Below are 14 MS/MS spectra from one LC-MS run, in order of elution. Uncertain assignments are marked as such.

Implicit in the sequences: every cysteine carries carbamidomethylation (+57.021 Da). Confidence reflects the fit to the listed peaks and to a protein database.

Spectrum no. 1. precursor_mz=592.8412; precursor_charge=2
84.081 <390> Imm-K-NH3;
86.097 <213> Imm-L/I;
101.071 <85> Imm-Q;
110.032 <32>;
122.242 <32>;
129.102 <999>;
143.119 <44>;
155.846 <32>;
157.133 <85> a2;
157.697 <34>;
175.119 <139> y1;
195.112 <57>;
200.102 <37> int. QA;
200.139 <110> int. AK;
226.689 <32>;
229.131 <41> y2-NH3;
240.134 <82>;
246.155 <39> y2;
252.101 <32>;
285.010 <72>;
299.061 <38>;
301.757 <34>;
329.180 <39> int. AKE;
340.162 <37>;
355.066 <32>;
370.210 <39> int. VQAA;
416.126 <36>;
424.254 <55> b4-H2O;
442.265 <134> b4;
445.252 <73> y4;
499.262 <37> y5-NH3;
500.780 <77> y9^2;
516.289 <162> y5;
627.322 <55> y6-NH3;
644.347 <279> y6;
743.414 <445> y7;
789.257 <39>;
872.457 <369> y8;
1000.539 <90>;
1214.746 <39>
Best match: LAKEVQAAQAR [99%]
Modified residues: none; Cleavages seen: 8 of 10; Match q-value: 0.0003; Observed mass: 1183.668 Da

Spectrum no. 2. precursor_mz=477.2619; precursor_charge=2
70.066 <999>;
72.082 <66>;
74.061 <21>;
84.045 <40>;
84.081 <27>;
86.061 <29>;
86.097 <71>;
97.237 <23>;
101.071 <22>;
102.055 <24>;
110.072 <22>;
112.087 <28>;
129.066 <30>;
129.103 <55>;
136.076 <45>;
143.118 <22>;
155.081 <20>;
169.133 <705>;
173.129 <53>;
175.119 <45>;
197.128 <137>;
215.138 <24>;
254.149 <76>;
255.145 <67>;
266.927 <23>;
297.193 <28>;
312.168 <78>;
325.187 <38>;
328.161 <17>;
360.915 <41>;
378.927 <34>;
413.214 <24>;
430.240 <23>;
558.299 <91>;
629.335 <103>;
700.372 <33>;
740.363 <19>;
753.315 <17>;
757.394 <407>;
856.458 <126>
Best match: not identified
Observed mass: 952.509 Da

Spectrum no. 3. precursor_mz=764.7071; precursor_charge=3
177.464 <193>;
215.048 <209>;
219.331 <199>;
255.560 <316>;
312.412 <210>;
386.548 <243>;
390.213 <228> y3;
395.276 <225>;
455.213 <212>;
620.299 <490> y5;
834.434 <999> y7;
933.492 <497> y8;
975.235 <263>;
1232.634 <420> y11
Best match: GGASKDAEESKGNQVTLTESQR [60%]
Observed mass: 2291.099 Da

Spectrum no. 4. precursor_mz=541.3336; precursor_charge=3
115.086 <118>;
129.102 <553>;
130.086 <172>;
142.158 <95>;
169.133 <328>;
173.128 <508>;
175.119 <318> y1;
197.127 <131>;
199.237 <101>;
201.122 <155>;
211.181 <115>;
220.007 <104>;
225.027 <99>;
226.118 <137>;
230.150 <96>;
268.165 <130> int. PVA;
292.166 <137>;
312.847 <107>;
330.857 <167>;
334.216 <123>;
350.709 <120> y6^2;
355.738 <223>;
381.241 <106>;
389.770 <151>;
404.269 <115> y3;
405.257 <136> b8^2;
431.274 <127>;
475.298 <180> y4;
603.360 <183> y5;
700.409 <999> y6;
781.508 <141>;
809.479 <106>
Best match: SRAVKPVALPQATKR [90%]
Modified residues: none; Cleavages seen: 6 of 14; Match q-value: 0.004; Observed mass: 1620.979 Da

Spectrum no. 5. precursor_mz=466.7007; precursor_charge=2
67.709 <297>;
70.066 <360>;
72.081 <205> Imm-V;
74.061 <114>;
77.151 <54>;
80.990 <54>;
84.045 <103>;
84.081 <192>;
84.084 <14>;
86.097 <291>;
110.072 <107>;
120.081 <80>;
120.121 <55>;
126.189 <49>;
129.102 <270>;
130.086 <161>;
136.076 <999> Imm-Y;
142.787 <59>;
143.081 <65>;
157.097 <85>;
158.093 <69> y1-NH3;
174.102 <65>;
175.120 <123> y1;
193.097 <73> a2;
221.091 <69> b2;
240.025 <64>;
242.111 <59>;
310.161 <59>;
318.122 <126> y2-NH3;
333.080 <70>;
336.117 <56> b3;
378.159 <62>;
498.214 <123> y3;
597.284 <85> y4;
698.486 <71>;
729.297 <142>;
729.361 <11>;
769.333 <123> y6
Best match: YGDVYCR [98%]
Modified residues: only the fixed ones; Cleavages seen: 5 of 6; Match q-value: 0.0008; Observed mass: 931.387 Da

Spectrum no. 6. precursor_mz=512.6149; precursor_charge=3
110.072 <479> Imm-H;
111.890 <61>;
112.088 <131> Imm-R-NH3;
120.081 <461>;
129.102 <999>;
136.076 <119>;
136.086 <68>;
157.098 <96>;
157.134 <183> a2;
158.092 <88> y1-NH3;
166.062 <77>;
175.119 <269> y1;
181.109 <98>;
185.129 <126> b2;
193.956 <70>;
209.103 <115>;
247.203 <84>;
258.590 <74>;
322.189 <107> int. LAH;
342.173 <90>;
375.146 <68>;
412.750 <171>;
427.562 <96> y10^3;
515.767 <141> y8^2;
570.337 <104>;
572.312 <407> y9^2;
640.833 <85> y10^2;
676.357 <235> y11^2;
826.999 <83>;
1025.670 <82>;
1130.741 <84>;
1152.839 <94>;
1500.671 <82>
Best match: ALAHLLEAERQER [90%]
Modified residues: none; Cleavages seen: 5 of 12; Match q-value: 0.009; Observed mass: 1534.823 Da

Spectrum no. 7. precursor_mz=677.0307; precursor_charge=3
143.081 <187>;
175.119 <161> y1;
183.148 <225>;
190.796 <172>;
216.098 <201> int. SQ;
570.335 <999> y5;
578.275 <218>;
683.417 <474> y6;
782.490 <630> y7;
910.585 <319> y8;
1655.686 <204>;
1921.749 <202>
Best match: MKSQESDEAIKVIPVAQR [90%]
Modified residues: none; Cleavages seen: 5 of 17; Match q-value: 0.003; Observed mass: 2028.070 Da

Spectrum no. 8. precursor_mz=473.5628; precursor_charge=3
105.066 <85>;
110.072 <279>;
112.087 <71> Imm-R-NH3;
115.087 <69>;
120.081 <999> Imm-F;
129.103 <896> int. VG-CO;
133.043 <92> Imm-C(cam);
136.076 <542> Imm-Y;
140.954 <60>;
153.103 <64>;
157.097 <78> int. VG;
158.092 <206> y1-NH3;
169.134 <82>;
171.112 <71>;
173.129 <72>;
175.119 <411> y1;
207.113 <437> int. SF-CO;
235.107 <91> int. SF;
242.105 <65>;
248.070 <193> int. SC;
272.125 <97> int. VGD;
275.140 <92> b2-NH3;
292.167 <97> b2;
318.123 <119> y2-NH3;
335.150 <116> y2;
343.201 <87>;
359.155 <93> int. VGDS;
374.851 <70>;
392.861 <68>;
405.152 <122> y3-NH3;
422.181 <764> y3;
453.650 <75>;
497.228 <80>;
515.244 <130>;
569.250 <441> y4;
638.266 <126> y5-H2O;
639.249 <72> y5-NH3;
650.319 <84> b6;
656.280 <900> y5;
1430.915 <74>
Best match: YKVGDSLSFSCR [98%]
Modified residues: only the fixed ones; Cleavages seen: 7 of 11; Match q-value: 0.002; Observed mass: 1417.667 Da

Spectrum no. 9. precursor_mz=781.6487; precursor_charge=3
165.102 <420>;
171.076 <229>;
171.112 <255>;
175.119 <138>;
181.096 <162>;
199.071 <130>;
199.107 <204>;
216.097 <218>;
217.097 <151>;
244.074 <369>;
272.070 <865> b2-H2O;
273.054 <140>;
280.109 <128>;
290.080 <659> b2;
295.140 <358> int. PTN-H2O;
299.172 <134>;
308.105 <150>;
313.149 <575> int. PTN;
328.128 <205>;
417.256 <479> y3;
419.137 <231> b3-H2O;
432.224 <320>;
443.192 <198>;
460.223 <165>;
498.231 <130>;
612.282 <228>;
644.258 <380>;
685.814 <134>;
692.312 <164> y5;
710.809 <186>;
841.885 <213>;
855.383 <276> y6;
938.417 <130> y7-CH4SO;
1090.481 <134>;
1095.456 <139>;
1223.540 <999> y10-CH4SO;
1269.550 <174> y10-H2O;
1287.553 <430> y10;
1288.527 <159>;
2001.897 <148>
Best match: ECFCPTNFPTSM(+15.99)YCDNRK [90%]
Modified residues: oxidation on M12; Cleavages seen: 5 of 17; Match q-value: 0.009; Observed mass: 2341.924 Da

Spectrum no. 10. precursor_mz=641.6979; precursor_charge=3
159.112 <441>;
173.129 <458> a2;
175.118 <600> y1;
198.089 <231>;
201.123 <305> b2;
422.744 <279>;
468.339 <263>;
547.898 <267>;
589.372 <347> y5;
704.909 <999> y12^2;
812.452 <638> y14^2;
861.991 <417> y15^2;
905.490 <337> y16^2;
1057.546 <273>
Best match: LSVNTPNNRQPLTITVR [90%]
Modified residues: none; Cleavages seen: 6 of 16; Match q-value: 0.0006; Observed mass: 1922.072 Da

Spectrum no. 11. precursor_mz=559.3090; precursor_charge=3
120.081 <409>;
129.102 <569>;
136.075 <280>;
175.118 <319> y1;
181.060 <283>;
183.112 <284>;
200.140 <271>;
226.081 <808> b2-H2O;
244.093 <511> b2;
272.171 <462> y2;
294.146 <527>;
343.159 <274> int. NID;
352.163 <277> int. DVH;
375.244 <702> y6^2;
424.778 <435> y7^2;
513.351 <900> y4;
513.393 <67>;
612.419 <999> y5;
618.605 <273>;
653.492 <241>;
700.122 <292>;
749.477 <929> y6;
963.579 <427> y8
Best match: ENLENIDVHVKLPR [99%]
Modified residues: none; Cleavages seen: 8 of 13; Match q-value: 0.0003; Observed mass: 1674.905 Da

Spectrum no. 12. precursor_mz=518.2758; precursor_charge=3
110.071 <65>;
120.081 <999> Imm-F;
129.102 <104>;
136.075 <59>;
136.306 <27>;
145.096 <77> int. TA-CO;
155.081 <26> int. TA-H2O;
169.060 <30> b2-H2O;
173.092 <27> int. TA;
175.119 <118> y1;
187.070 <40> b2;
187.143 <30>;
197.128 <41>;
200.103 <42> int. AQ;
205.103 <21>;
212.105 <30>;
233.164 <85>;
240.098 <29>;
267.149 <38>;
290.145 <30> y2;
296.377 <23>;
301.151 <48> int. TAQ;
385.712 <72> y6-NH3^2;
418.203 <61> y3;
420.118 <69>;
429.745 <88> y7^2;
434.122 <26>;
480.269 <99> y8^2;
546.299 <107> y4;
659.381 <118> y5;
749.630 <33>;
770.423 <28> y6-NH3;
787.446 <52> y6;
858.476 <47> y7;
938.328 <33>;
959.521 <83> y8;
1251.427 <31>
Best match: EGFFLTAQLKQDR [99%]
Modified residues: none; Cleavages seen: 9 of 12; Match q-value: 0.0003; Observed mass: 1551.806 Da

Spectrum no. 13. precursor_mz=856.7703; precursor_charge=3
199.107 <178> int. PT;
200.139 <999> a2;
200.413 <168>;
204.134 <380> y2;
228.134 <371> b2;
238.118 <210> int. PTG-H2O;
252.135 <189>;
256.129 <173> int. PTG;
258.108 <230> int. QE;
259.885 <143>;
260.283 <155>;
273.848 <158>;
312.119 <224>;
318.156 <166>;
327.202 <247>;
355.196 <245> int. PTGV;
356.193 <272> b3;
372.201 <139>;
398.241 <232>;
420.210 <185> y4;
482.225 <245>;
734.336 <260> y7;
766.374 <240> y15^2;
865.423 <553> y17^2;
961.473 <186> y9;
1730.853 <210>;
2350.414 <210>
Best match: NLQEALGLPTGVGNKDNLAENSEGK [90%]
Modified residues: none; Cleavages seen: 8 of 24; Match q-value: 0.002; Observed mass: 2567.289 Da

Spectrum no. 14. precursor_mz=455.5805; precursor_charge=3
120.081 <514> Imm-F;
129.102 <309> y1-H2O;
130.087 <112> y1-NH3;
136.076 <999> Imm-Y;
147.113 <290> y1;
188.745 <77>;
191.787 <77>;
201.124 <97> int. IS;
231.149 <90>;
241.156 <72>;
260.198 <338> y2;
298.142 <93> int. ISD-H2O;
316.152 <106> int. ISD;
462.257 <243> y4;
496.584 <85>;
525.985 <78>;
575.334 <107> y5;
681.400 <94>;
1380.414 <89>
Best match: KFFFGYISDLK [90%]
Modified residues: none; Cleavages seen: 4 of 10; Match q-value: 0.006; Observed mass: 1363.720 Da

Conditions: Biological source: Rattus rattus. Exploratory bottom-up proteomics of rat limb bones to see how post-mortem conditions affect bone protein decay over short forensic timescales. Whole carcasses and excised fleshed limbs were exposed on a plastic surface, and defleshed bones were buried in soil. Samples were retrieved at intervals over 28 weeks, with 0-week controls. Sample conditions: material: limb bone; extract: acid-insoluble guanidine hydrochloride extract. Protease: trypsin. The measurements were made on Q Exactive HF.